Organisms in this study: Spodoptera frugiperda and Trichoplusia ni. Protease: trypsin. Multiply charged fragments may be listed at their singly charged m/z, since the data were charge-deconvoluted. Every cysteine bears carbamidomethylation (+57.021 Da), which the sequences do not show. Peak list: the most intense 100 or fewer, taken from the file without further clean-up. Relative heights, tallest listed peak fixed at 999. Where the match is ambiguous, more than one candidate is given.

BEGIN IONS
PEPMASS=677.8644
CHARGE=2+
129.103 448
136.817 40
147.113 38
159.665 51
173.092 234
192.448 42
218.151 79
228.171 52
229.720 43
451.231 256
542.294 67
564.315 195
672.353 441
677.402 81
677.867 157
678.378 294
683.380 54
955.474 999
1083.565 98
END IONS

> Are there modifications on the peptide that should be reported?
Nope.

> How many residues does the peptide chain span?
Residues: 13.

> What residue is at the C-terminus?
Lysine (K).

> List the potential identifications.
- TAVKPADPELDAK	confident

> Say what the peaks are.
- 129.103: y(1)-H2O
- 147.113: y(1)
- 173.092: b(2)
- 218.151: y(2)
- 228.171: internal VK
- 542.294: y(10)++
- 672.353: y(6)
- 677.867: precursor++
- 683.380: b(7)
- 955.474: y(9)
- 1083.565: y(10)